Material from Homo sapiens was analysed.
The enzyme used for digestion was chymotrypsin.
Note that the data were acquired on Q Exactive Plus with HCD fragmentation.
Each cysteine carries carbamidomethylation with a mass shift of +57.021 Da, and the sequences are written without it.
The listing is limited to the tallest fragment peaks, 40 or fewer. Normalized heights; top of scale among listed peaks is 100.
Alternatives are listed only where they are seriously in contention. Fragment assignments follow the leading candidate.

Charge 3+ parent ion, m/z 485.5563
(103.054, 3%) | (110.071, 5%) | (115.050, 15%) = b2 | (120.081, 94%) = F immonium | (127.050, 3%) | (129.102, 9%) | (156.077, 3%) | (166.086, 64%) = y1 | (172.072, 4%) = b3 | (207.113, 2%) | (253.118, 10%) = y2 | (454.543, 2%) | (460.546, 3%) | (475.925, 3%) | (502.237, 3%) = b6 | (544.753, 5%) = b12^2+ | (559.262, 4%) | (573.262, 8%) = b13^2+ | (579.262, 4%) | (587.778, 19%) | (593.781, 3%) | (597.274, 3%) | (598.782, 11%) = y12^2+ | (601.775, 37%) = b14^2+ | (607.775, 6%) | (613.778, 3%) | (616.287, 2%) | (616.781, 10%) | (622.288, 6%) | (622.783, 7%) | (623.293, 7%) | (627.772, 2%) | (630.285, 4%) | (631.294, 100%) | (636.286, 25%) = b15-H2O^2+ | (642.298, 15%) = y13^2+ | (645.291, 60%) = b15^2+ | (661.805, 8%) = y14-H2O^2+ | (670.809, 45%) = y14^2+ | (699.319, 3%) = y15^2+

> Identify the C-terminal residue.
The residue is phenylalanine (F).

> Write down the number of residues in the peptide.
It has 16 residues.

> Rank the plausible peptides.
GGGSSRVCGRGGGGSF
Confidence in the match: confident, 99%

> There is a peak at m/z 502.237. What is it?
m/z: 502.237 | Ion: b6 | Description: the first 6 residues (GGGSSR), charge 1+

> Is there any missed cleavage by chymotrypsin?
Zero missed sites.